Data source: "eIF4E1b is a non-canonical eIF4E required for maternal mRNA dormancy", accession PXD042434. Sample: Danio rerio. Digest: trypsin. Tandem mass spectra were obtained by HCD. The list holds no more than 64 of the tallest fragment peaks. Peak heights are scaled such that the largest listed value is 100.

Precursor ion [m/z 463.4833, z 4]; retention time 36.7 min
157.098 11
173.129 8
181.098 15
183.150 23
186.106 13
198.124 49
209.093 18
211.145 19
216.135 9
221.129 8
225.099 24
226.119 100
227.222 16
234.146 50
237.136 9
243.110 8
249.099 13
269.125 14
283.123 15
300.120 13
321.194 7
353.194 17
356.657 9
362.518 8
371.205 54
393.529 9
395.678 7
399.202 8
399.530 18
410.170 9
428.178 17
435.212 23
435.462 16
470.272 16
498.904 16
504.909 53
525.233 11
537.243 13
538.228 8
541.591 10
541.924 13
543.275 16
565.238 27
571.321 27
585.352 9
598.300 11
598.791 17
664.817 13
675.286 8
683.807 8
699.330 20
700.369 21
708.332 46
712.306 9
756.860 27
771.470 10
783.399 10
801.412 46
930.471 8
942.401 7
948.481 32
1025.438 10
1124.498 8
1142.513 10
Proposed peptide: LPQPSDQHFTETVHSK, 99%
Chemical formula: C81H123N23O27; Share of listed intensity explained: 73%; Bonds covered: 13 of 15; Protein match: Unconventional myosin-VI (myo6a, A0A8M9PH95); Precursor neutral mass: 1849.904 Da
Peak identities:
183.150  a2
186.106  y3^2+
198.124  int. PQ-28
211.145  b2
216.135  y2-18
225.099  int. HS
226.119  int. PQ
234.146  y2
237.136  int. VH
300.120  int. PSD
321.194  b3-18
353.194  y3-18
362.518  y9^3+
371.205  y3
428.178  int. QPSD
435.212  y15^4+
435.462  y15^4+ 13C
470.272  y4
504.909  y13^3+
525.233  int. PQPSD
543.275  y9^2+
565.238  int. PSDQH
571.321  y5
598.300  y10-18^2+
598.791  y10-17^2+
664.817  y11^2+
699.330  y12-18^2+
700.369  y6
708.332  y12^2+
712.306  int. PSDQHF
756.860  y13^2+
783.399  y7-18
801.412  y7
930.471  y8-18
948.481  y8